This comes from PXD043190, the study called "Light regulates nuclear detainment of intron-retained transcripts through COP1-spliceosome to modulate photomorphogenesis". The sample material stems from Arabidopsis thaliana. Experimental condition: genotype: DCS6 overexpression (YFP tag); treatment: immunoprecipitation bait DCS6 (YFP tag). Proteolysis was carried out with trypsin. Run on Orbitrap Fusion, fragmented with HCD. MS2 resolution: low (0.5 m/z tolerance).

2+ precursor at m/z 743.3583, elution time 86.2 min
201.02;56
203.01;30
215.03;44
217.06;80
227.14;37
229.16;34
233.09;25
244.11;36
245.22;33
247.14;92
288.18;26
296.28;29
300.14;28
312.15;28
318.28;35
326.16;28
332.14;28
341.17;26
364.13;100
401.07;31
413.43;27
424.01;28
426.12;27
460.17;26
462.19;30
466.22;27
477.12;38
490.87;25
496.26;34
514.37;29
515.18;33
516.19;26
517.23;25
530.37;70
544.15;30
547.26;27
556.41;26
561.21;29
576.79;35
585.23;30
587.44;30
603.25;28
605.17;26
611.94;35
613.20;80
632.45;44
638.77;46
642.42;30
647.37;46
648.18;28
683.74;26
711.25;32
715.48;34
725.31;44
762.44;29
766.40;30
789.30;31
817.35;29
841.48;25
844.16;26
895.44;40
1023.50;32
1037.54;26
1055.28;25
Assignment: SEFLAGDSFTLADL
Conf.: 99%
PTMs: none
Calculated mass: 1484.7035 Da
Peptide ends: one end was not made by the enzyme
Matched peaks:
201.02;56 [?]
203.01;30 [?]
215.03;44 [?]
217.06;80 [b2]
227.14;37 [?]
229.16;34 [?]
233.09;25 [?]
244.11;36 [?]
245.22;33 [?]
247.14;92 [y2]
288.18;26 [?]
296.28;29 [?]
300.14;28 [y3-18]
312.15;28 [?]
318.28;35 [y3]
326.16;28 [?]
332.14;28 [?]
341.17;26 [?]
364.13;100 [b3]
401.07;31 [?]
413.43;27 [?]
424.01;28 [?]
426.12;27 [?]
460.17;26 [?]
462.19;30 [?]
466.22;27 [?]
477.12;38 [b4]
490.87;25 [?]
496.26;34 [?]
514.37;29 [y5-18]
515.18;33 [?]
516.19;26 [?]
517.23;25 [?]
530.37;70 [?]
544.15;30 [?]
547.26;27 [?]
556.41;26 [?]
561.21;29 [?]
576.79;35 [?]
585.23;30 [?]
587.44;30 [?]
603.25;28 [?]
605.17;26 [b6]
611.94;35 [?]
613.20;80 [?]
632.45;44 [?]
638.77;46 [?]
642.42;30 [?]
647.37;46 [?]
648.18;28 [?]
683.74;26 [?]
711.25;32 [?]
715.48;34 [?]
725.31;44 [?]
762.44;29 [?]
766.40;30 [y7]
789.30;31 [b8-18]
817.35;29 [?]
841.48;25 [?]
844.16;26 [?]
895.44;40 [?]
1023.50;32 [?]
1037.54;26 [b10-18]
1055.28;25 [?]